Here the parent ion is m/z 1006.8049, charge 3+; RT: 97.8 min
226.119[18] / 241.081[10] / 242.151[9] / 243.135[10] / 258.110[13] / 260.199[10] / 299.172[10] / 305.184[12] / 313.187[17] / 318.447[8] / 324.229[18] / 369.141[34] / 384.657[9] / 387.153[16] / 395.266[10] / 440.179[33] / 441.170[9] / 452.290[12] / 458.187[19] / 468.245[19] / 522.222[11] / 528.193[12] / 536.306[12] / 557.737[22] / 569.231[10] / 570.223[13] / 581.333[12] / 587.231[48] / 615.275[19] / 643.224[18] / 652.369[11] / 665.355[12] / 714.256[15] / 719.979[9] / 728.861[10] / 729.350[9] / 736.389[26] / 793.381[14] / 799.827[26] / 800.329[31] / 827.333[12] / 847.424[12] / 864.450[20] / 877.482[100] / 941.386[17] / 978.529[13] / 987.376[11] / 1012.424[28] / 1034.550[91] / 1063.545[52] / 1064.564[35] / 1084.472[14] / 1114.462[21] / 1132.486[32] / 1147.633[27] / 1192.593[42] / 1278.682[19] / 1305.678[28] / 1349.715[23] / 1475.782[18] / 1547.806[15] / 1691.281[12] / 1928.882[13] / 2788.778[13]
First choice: EEQAEPDGEEDALNAAAMLGIQAEEFLK 0.90
Mods: none
Elemental formula: C128H200N32O50S
Calculated monoisotopic mass: 3017.3812 Da
Mass error: +3.9 ppm
Intensity explained: 38%
Observed mass: 3017.393 Da
Order not fixed by the main ion series: E1-Q3, P6-A16, G20-I21, E25-F26, L27-K28
Fragment ions:
226.119[18] [?] / 241.081[10] [b2-H2O+] / 242.151[9] [?] / 243.135[10] [?] / 258.110[13] [?] / 260.199[10] [y2+] / 299.172[10] [int(ALN)] / 305.184[12] [?] / 313.187[17] [int(IQA)] / 318.447[8] [?] / 324.229[18] [?] / 369.141[34] [b3-H2O+] / 384.657[9] [?] / 387.153[16] [b3+] / 395.266[10] [?] / 440.179[33] [b4-H2O+] / 441.170[9] [b4-NH3+] / 452.290[12] [?] / 458.187[19] [b4+] / 468.245[19] [?] / 522.222[11] [?] / 528.193[12] [int(PDGEE)] / 536.306[12] [y4+] / 557.737[22] [?] / 569.231[10] [b5-H2O+] / 570.223[13] [?] / 581.333[12] [?] / 587.231[48] [b5+] / 615.275[19] [?] / 643.224[18] [int(PDGEED)] / 652.369[11] [?] / 665.355[12] [y5+] / 714.256[15] [?] / 719.979[9] [?] / 728.861[10] [?] / 729.350[9] [?] / 736.389[26] [y6+] / 793.381[14] [?] / 799.827[26] [?] / 800.329[31] [?] / 827.333[12] [?] / 847.424[12] [y7-NH3+] / 864.450[20] [y7+] / 877.482[100] [?] / 941.386[17] [?] / 978.529[13] [?] / 987.376[11] [?] / 1012.424[28] [?] / 1034.550[91] [y9+] / 1063.545[52] [?] / 1064.564[35] [?] / 1084.472[14] [?] / 1114.462[21] [?] / 1132.486[32] [?] / 1147.633[27] [y10+] / 1192.593[42] [?] / 1278.682[19] [y11+] / 1305.678[28] [?] / 1349.715[23] [y12+] / 1475.782[18] [?] / 1547.806[15] [?] / 1691.281[12] [?] / 1928.882[13] [?] / 2788.778[13] [?]

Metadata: Apparently 1 µg total protein injected on a Q Exactive with a 12 cm column at room temperature; acetic acid may have been used in extraction. The protease used was trypsin. Fragmentation was carried out by HCD.